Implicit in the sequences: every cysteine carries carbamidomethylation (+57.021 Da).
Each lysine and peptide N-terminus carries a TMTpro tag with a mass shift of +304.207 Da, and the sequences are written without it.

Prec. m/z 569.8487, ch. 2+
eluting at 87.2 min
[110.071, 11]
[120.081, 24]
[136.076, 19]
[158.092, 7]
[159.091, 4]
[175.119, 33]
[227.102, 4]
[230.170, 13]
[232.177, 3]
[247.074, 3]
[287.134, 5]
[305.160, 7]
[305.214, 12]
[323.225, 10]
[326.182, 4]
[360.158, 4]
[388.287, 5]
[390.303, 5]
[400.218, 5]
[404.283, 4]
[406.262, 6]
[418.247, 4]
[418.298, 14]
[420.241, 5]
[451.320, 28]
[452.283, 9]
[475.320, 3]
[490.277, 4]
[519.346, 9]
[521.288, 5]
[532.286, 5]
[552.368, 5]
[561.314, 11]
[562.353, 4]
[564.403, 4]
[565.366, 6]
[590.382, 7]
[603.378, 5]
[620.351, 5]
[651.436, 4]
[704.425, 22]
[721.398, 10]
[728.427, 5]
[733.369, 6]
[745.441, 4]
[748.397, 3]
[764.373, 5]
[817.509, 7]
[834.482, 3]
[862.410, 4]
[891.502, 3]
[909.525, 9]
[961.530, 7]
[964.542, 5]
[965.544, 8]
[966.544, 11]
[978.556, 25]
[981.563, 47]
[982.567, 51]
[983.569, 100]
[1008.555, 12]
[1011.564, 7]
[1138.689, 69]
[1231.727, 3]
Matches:
- ITANLFR (95%)
PTMs: only the fixed ones
Molecular formula: C46[13C]7H88N12[15N]2O13
Calculated monoisotopic mass: 1137.6831 Da
Mass error: -0.2 ppm
Neutral mass: 1137.683 Da
Annotation: F immonium 120.081, y(1)-NH3 158.092, y(1) 175.119, internal TAN 287.134, y(2)-NH3 305.160, whole tag 305.214, a(1) 390.303, internal TANL 400.218, y(3)-NH3 418.247, b(1) 418.298, b(2) 519.346, y(4)-NH3 532.286, b(3) 590.382, y(5) 620.351, b(4) 704.425, y(6) 721.398, b(5) 817.509, prec 1138.689

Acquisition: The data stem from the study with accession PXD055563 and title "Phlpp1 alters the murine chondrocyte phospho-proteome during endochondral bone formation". Biological source: Mus musculus. Protease: trypsin. These spectra were measured on Orbitrap Fusion Lumos.